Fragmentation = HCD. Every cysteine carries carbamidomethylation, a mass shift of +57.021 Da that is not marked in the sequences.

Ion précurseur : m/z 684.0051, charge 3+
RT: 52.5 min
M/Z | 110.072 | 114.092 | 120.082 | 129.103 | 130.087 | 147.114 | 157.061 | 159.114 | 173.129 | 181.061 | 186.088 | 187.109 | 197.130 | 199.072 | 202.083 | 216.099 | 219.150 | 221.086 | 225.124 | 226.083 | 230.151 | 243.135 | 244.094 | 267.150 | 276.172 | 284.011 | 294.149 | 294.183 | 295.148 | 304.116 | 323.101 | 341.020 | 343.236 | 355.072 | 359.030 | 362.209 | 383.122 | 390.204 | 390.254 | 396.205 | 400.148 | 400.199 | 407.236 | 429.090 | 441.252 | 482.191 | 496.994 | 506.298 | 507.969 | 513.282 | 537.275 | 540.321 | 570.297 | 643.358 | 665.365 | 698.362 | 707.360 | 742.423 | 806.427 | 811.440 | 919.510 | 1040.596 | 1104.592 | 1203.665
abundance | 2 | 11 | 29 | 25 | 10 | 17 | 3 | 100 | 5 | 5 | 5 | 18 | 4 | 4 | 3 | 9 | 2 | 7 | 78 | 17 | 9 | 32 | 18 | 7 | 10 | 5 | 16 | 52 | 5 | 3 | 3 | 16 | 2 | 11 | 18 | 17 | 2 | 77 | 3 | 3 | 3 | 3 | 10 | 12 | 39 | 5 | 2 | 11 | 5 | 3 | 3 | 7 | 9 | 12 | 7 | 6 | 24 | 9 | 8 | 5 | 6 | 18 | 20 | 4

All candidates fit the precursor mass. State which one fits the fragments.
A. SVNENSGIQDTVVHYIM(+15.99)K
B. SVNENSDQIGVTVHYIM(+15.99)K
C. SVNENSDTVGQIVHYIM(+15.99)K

Answer: C, SVNENSDTVGQIVHYIM(+15.99)K. Count of matched b and y ions: 7 for A, 7 for B and 10 for C.

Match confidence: 99%
Ions assigned: 147.11 = y1+ | 294.15 = y2+ | 407.24 = y3+ | 570.30 = y4+ | 707.36 = y5+ | 806.43 = y6+ | 919.51 = y7+ | 1104.59 = y9+ | 1203.67 = y10+ | 187.11 = b2+ | 129.10 = y1-H2O+ | 130.09 = y1-NH3+ | 230.15 = y2-CH4SO+ | 343.24 = y3-CH4SO+ | 390.20 = y3-NH3+ | 506.30 = y4-CH4SO+ | 643.36 = y5-CH4SO+ | 742.42 = y6-CH4SO+ | 1040.60 = y9-CH4SO+ | 159.11 = a2+ | 304.12 = SDT internal | 400.20 = VHY internal | 513.28 = IVHY internal | 110.07 = immonium H